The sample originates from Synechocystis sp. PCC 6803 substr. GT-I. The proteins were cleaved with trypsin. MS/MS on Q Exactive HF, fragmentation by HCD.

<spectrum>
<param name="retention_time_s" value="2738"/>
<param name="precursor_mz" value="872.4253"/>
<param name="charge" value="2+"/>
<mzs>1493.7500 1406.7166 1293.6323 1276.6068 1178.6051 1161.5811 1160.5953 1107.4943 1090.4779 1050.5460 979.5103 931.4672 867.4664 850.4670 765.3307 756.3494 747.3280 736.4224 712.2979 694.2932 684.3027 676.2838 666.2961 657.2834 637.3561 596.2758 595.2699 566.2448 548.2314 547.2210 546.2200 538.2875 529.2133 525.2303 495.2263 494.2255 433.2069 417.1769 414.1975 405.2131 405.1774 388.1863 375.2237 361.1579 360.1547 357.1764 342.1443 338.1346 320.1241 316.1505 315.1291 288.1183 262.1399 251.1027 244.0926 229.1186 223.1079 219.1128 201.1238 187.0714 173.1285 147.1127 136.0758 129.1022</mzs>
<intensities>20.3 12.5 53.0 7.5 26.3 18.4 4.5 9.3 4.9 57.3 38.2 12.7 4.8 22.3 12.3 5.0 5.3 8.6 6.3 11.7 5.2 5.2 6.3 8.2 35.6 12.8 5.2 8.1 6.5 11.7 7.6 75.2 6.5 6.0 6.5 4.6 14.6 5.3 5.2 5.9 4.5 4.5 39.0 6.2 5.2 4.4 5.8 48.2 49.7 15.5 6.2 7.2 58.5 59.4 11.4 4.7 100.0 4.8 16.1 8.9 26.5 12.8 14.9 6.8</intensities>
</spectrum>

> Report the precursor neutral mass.
The value is 1742.836 Da, the product of (m/z − 1.00728) and 2.

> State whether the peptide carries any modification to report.
No modifications to list.

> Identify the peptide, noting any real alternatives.
- SYSLDQAENVVYIDK - 0.99

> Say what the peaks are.
129.10 is y(1)-H2O, 136.08 is immonium Y, 147.11 is y(1), 173.13 is int. SL-CO, 201.12 is int. SL, 223.11 is a(2), 229.12 is int. LD, 244.09 is int. DQ, 251.10 is b(2), 262.14 is y(2), 315.13 is int. DQA, 316.15 is int. SLD, 320.12 is b(3)-H2O, 338.13 is b(3), 357.18 is int. LDQ, 375.22 is y(3), 414.20 is int. AENV, 433.21 is b(4)-H2O, 538.29 is y(4), 548.23 is b(5)-H2O, 566.24 is b(5), 637.36 is y(5), 736.42 is y(6), 747.33 is b(7)-H2O, 850.47 is y(7), 979.51 is y(8), 1050.55 is y(9), 1090.48 is b(10)-NH3, 1107.49 is b(10), 1160.60 is y(10)-H2O, 1161.58 is y(10)-NH3, 1178.61 is y(10), 1276.61 is y(11)-NH3, 1293.63 is y(11), 1406.72 is y(12), 1493.75 is y(13)

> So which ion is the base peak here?
m/z 223.1079 is due to a(2), that is, the first 2 residues (SY), charge 1+, minus CO.

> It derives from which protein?
Sll0887 protein (sll0887, Q55361), residues 356 to 370.

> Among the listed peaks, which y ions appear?
y1, y2, y3, y4, y5, y6, y7, y8, y9, y10, y11, y12 and y13.